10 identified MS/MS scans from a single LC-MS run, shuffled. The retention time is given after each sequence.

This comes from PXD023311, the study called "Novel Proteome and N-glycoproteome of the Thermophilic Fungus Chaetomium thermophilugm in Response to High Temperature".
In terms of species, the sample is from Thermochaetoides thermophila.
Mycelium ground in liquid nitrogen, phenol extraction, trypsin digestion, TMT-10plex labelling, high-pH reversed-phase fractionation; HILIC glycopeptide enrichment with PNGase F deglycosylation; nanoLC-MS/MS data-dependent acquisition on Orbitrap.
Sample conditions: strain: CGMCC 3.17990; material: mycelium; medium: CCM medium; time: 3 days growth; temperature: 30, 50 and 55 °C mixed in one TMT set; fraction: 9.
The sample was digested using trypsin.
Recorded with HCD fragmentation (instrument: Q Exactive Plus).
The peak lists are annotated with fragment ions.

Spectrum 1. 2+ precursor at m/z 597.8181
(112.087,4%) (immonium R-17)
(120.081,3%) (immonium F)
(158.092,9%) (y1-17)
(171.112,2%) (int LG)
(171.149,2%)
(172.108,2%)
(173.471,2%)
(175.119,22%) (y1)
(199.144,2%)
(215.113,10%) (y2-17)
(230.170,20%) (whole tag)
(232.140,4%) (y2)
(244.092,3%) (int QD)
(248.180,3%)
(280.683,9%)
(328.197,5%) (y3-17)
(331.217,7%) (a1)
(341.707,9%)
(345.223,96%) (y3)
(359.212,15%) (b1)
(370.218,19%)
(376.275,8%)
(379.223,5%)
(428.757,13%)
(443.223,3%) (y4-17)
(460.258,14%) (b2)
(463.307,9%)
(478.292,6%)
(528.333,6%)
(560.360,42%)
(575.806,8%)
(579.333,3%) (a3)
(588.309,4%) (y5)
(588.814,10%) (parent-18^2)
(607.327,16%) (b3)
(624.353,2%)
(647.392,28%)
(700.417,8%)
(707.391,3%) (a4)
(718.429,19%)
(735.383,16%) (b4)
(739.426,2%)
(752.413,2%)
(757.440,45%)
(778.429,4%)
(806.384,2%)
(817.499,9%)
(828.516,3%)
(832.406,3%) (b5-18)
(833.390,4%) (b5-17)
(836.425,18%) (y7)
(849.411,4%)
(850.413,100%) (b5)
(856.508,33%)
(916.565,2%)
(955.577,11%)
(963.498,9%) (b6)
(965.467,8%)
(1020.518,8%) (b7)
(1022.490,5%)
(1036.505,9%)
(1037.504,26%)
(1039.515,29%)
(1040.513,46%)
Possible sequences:
* [+229.1629]-ETFQDLGR [99%]
Retention time: 17.9 min

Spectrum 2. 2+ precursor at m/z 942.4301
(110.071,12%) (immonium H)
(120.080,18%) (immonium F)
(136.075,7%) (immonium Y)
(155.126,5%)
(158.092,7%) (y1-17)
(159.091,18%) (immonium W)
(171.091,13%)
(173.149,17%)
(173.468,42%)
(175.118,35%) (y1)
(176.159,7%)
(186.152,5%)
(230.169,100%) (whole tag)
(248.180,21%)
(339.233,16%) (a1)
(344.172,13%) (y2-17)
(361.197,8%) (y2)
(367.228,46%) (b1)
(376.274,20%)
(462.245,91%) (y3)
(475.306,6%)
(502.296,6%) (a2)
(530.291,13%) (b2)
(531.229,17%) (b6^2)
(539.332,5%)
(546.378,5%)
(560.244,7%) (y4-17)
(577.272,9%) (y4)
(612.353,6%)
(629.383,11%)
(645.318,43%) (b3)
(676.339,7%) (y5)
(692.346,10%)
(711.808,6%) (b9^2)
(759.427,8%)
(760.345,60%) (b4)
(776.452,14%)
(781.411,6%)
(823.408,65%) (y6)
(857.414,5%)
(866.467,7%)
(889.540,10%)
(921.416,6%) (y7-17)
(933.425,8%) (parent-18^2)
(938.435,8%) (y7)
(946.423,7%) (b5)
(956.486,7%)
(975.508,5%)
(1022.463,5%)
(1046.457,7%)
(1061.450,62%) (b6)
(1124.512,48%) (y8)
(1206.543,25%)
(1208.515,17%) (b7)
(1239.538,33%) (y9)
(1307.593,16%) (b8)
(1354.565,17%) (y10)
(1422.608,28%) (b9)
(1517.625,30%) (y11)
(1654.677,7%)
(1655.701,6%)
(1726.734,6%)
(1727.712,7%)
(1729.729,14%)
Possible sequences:
* [+229.1629]-HYDDWDFVDTWR [99%]
Retention time: 29.1 min

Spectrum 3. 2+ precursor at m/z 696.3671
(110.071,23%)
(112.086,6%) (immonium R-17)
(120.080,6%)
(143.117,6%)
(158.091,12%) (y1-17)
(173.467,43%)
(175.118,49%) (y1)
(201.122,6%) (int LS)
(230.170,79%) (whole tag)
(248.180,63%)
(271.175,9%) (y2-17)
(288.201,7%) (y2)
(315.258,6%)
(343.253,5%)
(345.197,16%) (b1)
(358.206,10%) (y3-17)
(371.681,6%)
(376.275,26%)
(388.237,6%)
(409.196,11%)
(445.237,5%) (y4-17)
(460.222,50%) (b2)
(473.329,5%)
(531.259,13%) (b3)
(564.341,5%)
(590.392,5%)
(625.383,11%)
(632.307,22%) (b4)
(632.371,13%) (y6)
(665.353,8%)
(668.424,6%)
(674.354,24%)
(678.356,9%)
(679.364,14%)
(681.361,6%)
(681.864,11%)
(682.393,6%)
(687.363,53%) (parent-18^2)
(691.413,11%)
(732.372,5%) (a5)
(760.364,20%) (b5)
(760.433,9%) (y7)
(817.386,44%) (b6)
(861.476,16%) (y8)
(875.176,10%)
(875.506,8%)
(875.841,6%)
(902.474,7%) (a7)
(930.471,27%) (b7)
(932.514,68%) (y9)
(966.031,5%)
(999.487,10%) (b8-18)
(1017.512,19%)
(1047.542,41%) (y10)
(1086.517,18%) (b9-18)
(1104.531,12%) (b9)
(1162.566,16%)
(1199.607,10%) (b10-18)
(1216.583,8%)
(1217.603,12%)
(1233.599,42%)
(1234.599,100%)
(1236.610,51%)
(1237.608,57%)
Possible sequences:
* [+229.1629]-DDATQGLSSLR [99%]
Retention time: 16.7 min

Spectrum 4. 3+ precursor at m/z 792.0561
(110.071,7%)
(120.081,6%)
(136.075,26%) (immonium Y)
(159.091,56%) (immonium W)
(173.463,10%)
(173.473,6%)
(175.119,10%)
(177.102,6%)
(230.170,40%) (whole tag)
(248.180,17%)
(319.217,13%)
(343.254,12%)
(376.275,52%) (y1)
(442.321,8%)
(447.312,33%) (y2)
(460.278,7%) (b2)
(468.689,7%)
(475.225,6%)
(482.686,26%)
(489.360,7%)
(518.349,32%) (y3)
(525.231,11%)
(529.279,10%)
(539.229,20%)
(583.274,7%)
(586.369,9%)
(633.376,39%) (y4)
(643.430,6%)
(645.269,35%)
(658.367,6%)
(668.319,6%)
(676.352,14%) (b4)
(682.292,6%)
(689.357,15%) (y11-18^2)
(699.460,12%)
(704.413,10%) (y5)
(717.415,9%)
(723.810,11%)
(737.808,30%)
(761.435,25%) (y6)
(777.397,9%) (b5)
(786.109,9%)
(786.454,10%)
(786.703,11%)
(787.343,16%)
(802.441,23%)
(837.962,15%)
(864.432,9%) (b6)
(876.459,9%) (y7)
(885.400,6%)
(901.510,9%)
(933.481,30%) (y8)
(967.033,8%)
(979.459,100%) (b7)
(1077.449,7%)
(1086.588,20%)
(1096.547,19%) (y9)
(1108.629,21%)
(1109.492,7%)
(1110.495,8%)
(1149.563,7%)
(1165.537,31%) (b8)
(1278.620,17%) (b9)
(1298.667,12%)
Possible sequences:
* [+229.1629]-MVSETSDWLYGDGADAAK[+229.1629] [99%]
Retention time: 28.1 min

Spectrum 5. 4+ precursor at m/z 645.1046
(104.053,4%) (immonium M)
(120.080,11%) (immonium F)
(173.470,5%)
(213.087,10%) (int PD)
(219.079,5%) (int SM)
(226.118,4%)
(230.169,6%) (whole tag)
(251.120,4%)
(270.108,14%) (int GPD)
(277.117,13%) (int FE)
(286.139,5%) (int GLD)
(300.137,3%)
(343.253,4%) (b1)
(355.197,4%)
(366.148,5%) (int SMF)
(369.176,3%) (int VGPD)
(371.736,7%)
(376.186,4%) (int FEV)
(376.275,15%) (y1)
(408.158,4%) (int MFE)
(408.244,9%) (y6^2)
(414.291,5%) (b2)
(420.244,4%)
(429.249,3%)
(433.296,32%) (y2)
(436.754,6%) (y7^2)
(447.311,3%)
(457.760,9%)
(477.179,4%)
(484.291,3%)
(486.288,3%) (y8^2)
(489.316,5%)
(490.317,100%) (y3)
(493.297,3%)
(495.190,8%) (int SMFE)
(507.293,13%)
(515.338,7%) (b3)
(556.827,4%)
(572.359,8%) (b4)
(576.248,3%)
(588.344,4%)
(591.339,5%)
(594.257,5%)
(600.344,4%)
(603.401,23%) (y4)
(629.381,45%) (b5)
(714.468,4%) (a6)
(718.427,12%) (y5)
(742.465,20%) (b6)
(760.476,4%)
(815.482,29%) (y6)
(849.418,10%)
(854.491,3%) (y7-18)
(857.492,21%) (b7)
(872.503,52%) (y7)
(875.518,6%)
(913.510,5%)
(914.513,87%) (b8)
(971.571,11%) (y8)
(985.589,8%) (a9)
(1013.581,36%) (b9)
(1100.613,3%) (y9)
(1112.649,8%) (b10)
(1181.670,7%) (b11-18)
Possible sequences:
* [+229.1629]-LATGGLDGVVSMFEVGPDLGGK[+229.1629] [99%]
Retention time: 35.4 min

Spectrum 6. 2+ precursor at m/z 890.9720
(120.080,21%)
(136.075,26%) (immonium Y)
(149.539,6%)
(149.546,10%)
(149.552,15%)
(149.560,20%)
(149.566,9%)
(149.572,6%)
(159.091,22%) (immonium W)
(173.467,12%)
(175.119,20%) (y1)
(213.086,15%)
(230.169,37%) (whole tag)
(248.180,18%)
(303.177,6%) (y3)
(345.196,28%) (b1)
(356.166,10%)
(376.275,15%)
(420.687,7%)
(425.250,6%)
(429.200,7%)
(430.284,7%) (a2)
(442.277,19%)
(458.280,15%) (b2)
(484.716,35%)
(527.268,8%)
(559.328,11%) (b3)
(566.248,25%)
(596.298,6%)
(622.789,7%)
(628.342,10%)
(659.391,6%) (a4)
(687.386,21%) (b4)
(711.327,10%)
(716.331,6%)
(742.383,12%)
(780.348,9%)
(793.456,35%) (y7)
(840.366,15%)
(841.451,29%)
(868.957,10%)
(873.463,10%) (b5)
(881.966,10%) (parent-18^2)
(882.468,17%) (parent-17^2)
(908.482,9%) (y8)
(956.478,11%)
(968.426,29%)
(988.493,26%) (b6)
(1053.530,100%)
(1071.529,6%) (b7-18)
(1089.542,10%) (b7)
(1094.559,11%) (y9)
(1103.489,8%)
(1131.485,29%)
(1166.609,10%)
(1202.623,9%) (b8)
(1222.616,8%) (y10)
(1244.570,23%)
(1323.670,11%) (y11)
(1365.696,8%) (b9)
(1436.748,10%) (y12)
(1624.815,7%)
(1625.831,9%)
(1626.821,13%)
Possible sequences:
* [+229.1629]-DLTQWDTLYLAGR [99%]
Retention time: 31.4 min

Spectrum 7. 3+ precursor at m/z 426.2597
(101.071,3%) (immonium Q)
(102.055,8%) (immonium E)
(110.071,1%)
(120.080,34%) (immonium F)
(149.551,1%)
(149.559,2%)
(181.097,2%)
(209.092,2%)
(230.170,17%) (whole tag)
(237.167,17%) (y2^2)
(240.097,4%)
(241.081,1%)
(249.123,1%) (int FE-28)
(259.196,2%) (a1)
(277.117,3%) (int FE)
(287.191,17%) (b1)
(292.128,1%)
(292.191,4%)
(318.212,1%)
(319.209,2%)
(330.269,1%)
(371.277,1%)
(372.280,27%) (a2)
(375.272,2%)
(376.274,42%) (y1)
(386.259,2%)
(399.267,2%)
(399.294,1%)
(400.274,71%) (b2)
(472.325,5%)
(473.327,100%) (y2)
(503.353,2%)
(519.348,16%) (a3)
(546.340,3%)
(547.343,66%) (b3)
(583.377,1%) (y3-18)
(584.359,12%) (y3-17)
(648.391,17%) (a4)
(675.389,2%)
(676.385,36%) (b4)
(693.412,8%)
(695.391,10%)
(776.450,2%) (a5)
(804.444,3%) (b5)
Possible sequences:
* [+229.1629]-GIFEQPK[+229.1629] [99%]
Retention time: 19.6 min

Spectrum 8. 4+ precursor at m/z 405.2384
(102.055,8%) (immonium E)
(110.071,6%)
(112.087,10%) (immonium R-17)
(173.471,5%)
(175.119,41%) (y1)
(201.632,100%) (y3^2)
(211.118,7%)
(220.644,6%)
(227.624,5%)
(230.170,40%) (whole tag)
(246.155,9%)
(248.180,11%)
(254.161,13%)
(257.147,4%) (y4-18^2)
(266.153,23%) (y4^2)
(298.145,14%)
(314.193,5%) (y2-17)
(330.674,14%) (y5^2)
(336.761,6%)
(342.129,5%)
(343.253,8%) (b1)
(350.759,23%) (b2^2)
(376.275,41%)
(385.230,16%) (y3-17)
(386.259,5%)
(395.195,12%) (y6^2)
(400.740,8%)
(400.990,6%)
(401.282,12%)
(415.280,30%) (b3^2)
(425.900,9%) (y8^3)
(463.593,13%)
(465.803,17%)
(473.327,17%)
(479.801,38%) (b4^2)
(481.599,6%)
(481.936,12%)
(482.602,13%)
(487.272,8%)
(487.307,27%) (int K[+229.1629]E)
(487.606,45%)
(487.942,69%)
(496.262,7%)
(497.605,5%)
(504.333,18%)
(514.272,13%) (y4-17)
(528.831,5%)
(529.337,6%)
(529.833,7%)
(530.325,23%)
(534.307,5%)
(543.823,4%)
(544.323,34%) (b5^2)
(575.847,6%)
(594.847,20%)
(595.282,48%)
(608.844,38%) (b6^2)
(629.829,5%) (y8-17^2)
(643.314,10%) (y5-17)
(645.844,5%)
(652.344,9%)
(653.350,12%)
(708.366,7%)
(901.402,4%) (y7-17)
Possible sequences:
* [+229.1629]-LK[+229.1629]EEEEARR [99%]
Retention time: 8.7 min

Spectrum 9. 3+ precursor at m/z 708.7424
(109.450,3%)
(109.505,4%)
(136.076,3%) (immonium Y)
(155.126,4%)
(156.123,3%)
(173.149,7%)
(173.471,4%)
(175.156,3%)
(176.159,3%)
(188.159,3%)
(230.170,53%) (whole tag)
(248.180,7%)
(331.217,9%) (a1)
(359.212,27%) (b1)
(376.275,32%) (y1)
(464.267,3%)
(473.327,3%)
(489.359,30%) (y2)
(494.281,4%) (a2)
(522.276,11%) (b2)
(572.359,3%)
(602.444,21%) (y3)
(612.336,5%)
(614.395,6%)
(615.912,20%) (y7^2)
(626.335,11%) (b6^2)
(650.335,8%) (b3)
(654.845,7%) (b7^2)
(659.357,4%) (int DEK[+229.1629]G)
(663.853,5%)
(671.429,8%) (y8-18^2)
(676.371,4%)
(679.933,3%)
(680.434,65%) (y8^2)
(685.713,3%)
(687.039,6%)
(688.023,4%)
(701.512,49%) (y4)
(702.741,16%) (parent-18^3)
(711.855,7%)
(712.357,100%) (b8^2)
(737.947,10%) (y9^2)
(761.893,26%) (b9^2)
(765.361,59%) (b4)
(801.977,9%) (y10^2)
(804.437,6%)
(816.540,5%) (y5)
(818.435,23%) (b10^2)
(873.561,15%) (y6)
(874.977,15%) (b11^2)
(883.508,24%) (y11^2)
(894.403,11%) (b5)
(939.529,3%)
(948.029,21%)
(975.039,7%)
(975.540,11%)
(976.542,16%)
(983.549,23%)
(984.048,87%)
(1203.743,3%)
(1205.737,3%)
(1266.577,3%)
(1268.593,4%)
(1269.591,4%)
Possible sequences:
* [+229.1629]-EYQDEK[+229.1629]GDVILK[+229.1629] [99%]
Retention time: 18.9 min

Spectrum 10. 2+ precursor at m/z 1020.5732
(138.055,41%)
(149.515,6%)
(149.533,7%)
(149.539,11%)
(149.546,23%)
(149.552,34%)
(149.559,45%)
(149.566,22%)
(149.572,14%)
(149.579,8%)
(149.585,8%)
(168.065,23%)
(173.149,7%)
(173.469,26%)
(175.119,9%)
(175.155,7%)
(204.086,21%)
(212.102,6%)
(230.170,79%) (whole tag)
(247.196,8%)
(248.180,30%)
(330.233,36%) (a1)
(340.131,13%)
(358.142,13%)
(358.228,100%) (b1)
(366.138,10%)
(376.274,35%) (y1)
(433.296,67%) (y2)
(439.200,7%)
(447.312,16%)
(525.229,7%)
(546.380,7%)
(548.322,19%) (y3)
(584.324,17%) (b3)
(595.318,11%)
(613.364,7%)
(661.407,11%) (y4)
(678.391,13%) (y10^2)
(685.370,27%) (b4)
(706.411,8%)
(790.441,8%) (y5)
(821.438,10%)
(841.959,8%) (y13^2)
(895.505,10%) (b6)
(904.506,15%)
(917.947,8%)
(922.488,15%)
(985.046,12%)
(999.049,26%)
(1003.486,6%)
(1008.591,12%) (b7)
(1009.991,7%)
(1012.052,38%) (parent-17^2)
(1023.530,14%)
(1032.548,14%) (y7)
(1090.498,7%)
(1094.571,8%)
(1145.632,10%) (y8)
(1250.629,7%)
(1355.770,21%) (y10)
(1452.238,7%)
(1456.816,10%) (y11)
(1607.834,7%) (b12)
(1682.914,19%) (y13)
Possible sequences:
* [+229.1629]-QPETPLLQNEIDGK[+229.1629] [99%]
Retention time: 23.4 min